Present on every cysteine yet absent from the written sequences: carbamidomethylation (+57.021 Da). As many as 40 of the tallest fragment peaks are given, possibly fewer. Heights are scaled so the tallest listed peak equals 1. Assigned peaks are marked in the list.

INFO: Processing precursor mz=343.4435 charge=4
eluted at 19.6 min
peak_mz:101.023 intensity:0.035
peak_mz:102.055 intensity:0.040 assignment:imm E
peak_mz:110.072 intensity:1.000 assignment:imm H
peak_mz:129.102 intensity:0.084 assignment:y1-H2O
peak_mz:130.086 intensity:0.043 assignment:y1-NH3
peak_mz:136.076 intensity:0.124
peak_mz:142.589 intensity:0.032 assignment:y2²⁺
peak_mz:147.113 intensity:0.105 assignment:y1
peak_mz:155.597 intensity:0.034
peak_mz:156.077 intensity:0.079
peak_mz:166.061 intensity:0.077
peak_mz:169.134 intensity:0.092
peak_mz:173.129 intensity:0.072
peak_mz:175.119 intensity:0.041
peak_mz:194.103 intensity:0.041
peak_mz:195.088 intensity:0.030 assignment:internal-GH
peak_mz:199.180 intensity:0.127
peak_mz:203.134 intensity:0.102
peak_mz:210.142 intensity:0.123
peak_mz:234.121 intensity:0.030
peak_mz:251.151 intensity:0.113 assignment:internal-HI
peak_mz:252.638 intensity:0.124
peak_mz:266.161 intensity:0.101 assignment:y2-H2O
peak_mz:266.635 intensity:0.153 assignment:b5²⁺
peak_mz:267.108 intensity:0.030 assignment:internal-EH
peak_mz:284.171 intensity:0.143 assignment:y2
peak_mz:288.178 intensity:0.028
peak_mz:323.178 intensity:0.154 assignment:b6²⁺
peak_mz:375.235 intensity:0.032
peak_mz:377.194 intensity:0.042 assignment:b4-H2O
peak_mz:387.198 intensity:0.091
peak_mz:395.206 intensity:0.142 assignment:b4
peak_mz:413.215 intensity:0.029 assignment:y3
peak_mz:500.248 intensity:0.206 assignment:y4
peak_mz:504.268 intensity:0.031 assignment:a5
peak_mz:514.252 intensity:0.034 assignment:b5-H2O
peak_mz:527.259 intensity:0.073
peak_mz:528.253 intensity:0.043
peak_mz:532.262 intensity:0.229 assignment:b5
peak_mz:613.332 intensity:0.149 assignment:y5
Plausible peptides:
1) HTVGHIILSEHK [99%]
PTMs: none | Monoisotopic mass: 1369.7466 Da | Precursor mass error: -1.3 ppm | Explained intensity: 68% | Observed mass: 1369.745 Da

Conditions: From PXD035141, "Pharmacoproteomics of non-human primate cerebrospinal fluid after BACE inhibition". Sample organism: Macaca mulatta. Sample details: material: cerebrospinal fluid. The proteins underwent trypsin digestion. Acquisition: HCD on Q Exactive.